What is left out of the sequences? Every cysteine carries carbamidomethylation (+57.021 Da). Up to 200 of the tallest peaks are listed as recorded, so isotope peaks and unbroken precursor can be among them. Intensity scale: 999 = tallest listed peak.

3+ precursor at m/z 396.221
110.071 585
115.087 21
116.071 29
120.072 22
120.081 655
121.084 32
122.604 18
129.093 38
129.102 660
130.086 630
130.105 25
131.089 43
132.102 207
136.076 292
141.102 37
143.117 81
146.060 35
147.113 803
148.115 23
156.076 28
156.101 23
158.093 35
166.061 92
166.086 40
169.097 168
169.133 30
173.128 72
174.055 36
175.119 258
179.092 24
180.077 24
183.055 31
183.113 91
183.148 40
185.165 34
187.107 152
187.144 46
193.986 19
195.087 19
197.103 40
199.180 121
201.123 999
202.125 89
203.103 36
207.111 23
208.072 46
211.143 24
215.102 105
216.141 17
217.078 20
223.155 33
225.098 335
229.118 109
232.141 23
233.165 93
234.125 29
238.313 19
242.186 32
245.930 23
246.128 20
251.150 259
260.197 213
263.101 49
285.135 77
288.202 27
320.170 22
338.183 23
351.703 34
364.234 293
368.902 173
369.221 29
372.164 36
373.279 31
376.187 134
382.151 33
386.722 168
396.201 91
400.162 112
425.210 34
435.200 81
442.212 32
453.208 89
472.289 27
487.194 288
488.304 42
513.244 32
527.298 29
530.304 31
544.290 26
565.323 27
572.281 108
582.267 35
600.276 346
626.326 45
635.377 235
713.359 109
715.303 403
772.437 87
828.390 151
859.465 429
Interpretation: VDISHFDLLK [almost certain]
Chemical formula: C55H87N13O16
Monoisotopic mass: 1185.6394 Da
Backbone bonds with an ion: 9 of 9
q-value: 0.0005
Residues whose order the peaks leave open: none
Peak identities: 110.071 -> imm H, 120.081 -> imm F, 121.084 -> imm F iso1, 129.102 -> y1-H2O, 130.086 -> y1-NH3, 130.105 -> y1-H2O iso1, 131.089 -> y1-NH3 iso1, 147.113 -> y1, 148.115 -> y1 iso1, 187.107 -> a2, 187.144 -> y3++, 215.102 -> b2, 242.186 -> y2-H2O, 260.197 -> y2, 320.170 -> int. ISH-H2O, 338.183 -> int. ISH, 372.164 -> int. SHF, 373.279 -> y3, 376.187 -> int. FDL, 386.722 -> y6++, 400.162 -> int. HFD, 453.208 -> int. DISH, 487.194 -> int. SHFD, 488.304 -> y4, 513.244 -> int. HFDL, 544.290 -> y9++, 635.377 -> y5, 772.437 -> y6, 859.465 -> y7

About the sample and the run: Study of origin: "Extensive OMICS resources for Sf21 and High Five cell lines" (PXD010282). Species listed for the study: Spodoptera frugiperda and Trichoplusia ni. Recorded for this sample: strain: Sf21; material: cells; extract: tryptic peptides, high pH reversed-phase prefractionated; method: MaxQuant Andromeda peak list, HCD FTMS. The digesting enzyme was trypsin. The software merged each recognised isotope cluster into one peak at charge 1.